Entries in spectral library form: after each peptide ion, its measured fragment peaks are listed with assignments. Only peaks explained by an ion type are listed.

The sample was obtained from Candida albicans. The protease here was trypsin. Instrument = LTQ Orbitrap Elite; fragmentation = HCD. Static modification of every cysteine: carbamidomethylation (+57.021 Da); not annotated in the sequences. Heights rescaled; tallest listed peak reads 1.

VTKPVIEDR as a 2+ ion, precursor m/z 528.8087
957.54 <0.022> = y8, 856.50 <0.079> = y7, 728.40 <1.000> = y6, 711.38 <0.029> = y6-NH3, 631.35 <0.079> = y5, 532.28 <0.102> = y4,
515.25 <0.018> = y4-NH3, 428.75 <0.062> = y7++, 420.24 <0.021> = y7-NH3++, 419.19 <0.017> = y3, 364.70 <0.116> = y6++, 310.21 <0.022> = internal PVI,
290.15 <0.106> = y2, 273.12 <0.018> = y2-NH3, 201.12 <0.062> = b2, 175.12 <0.339> = y1, 173.13 <0.114> = a2, 158.09 <0.050> = y1-NH3,
112.09 <0.029> = Imm-R-NH3, 101.11 <0.018> = Imm-K
Confidence: almost certain, 99%

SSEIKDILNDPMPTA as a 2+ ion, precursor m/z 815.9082
1343.66 <0.081> = b12, 1115.56 <0.112> = b10, 886.49 <0.062> = b8, 660.32 <0.131> = b6, 417.20 <0.053> = b4, 304.12 <0.103> = b3,
288.16 <1.000> = y3, 286.10 <0.094> = b3-H2O, 270.15 <0.132> = y3-H2O, 191.10 <0.190> = y2, 104.05 <0.153> = Imm-M, 102.06 <0.051> = Imm-E
Confidence: almost certain, 99%

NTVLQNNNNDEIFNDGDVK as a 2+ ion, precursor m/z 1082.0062
1735.75 <0.103> = y15, 1718.71 <0.219> = y15-NH3, 1607.70 <0.396> = y14, 1592.68 <0.143> = y14-NH3 iso2, 1591.67 <0.103> = y14-NH3 iso1, 1590.66 <0.094> = y14-NH3,
1493.65 <0.195> = y13, 1379.60 <0.169> = y12, 1362.58 <0.089> = y12-NH3, 1265.57 <0.142> = y11, 1151.53 <0.234> = y10, 1036.49 <0.159> = y9,
907.46 <0.301> = y8, 794.37 <0.851> = y7, 776.36 <0.078> = y7-H2O, 670.36 <0.096> = b6, 647.31 <0.514> = y6, 630.28 <0.083> = y6-NH3,
556.31 <0.080> = b5, 533.26 <0.243> = y5, 428.25 <0.205> = b4, 418.23 <0.370> = y4, 402.13 <0.147> = internal NDGD, 341.22 <0.122> = internal VLQ,
315.17 <0.976> = b3, 297.16 <0.658> = b3-H2O, 287.17 <0.276> = a3, 246.18 <0.499> = y2, 242.15 <0.186> = internal LQ, 216.10 <1.000> = b2,
213.16 <0.112> = internal VL, 198.09 <0.579> = b2-H2O, 188.10 <0.299> = a2, 185.17 <0.092> = internal VL-CO, 147.11 <0.323> = y1, 130.09 <0.203> = y1-NH3,
129.10 <0.322> = y1-H2O, 120.08 <0.096> = Imm-F, 101.07 <0.144> = Imm-Q
Confidence: almost certain, 99%